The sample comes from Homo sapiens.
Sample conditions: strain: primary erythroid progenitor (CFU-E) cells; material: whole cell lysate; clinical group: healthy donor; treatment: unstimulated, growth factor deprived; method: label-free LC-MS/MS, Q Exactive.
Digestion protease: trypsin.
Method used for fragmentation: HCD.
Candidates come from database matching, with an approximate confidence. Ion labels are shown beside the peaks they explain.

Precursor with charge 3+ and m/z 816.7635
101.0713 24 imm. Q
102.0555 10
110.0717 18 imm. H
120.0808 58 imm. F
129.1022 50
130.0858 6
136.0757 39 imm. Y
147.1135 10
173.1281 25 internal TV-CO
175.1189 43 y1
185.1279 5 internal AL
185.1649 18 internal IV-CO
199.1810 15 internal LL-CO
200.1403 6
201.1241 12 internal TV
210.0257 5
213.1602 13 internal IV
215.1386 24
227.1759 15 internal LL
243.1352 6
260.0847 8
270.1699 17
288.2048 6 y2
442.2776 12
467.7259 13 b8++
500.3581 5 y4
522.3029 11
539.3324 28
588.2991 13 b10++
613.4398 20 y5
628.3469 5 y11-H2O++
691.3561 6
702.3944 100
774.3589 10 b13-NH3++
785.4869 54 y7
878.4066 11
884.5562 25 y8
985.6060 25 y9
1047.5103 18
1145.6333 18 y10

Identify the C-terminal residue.
R, arginine.

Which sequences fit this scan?
KTYFAHDALQQC(cam)TVGDIVLLR
Confidence in the match: almost certain

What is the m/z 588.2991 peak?
m/z 588.2991 is labelled b10++, which refers to the first 10 residues (KTYFAHDALQ), charge 2+.

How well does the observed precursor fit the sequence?
m/z calculated: 816.7616. Resulting error: +2.3 ppm.

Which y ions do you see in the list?
y1, y2, y4, y5, y7, y8, y9 and y10.